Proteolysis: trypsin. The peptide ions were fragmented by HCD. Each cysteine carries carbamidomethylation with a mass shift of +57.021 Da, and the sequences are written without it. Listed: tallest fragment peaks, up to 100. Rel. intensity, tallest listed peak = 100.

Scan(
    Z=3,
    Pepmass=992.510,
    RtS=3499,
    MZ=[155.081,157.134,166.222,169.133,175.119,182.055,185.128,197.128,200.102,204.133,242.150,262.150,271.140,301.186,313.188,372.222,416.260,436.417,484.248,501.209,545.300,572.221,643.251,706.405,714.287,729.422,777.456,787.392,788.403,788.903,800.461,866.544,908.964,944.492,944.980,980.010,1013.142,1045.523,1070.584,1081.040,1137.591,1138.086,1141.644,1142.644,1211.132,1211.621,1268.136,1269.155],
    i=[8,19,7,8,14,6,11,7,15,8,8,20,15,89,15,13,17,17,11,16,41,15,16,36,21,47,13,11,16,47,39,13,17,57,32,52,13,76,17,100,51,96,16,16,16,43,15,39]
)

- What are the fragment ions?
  {"175.12": "y1", "262.15": "y2", "788.40": "y14^2", "908.96": "y16^2", "944.49": "y17^2", "980.01": "y18^2", "1045.52": "y19^2", "1081.04": "y20^2", "1137.59": "y21^2", "1211.13": "y22^2", "1268.14": "y23^2", "185.13": "b2", "313.19": "b3", "157.13": "a2", "271.14": "internal AAQ", "484.25": "internal LQQN", "1138.09": "y21^2+i"}

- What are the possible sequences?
  ALQQNFLAMAAQLPMSIRINSQASESR
How sure: secure, 99%
Also possible: none

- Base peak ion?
  The ion observed at m/z 1081.040 is y20^2. It represents the last 20 residues (AMAAQLPMSIRINSQASESR), charge 2+.

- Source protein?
  AT-rich interactive domain-containing protein 3A (ARID3A, Q99856), residues 477 to 503.

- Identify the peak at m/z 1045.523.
  Ion y19^2 is the peak at m/z 1045.523: the last 19 residues (MAAQLPMSIRINSQASESR), charge 2+.

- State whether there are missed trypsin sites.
  Yes, 1; the enzyme did not cut after R18.